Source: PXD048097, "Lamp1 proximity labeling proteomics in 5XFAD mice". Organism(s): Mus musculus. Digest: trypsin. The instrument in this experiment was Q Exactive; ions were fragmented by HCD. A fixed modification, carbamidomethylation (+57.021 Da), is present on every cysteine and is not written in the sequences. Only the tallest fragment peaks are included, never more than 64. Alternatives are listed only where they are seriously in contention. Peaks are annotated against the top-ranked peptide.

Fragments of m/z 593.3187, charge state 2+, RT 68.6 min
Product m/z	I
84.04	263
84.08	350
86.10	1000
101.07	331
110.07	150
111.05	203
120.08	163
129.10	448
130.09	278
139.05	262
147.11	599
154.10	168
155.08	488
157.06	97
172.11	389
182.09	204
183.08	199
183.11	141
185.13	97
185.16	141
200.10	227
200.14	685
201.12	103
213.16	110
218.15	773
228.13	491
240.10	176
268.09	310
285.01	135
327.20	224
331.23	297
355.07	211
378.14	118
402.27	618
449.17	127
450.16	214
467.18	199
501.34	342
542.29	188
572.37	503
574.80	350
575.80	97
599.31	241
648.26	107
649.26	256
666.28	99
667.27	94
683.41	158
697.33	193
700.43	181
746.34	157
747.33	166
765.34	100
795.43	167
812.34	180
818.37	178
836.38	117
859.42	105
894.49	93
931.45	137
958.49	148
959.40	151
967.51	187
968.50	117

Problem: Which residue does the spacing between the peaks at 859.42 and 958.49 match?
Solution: Measured gap 99.07 versus residue mass 99.07: a match to valine (V).

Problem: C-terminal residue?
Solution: K = lysine.

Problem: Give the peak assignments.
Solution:
147.11	y(1)
542.29	y(6)
599.31	y(7)
746.34	y(8)
859.42	y(9)
958.49	y(10)
228.13	b(2)
327.20	b(3)
129.10	y(1)-H2O
130.09	y(1)-NH3
795.43	y(9)-CH4SO
200.14	a(2)
84.08	Imm-K-NH3
86.10	Imm-L/I

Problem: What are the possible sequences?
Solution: NIVLM(ox)GPPGSGK (confidence 99%)